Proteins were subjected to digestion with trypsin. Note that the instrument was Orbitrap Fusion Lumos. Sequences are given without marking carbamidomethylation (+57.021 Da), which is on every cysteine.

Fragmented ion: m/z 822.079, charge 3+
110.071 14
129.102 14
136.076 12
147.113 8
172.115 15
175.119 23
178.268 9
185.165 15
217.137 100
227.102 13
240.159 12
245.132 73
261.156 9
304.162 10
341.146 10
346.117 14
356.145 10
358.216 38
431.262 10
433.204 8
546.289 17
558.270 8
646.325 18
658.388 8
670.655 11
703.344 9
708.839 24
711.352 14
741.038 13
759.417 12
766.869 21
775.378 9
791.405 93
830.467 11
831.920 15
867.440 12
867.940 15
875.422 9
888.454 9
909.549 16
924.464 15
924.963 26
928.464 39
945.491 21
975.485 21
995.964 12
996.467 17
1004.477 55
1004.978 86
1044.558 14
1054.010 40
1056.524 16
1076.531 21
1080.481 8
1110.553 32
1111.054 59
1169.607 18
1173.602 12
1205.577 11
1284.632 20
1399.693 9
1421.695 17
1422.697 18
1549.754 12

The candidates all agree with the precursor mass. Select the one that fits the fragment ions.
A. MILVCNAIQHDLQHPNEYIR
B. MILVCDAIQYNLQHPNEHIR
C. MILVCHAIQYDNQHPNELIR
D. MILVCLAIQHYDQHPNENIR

A
b and y ion matches: 18 for A, 7 for B, 7 for C and 7 for D.

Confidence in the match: 99%
Interpreted peaks: a2 (217.137); y6 (791.405); y16 2+ isotope (1004.978); b2 (245.132); y18 2+ isotope (1111.054); y16 2+ (1004.477); y17 2+ (1054.010); y7 (928.464); b3 (358.216); y18 2+ (1110.553); y15 2+ isotope (924.963); y1 (175.119); y12-NH3 2+ (766.869); y10 (1284.632); y9 (1169.607); y11 isotope (1422.697); y11 (1421.695); y16-NH3 2+ isotope (996.467); y8 (1056.524); y13 2+ (831.920); y15 2+ (924.464); y14 2+ isotope (867.940); y11 2+ (711.352); H immonium (110.071); int(CNA) (346.117); y12 (1549.754); y16-NH3 2+ (995.964); y14 2+ (867.440); Y immonium (136.076); int(PNE) (341.146); y12 2+ (775.378)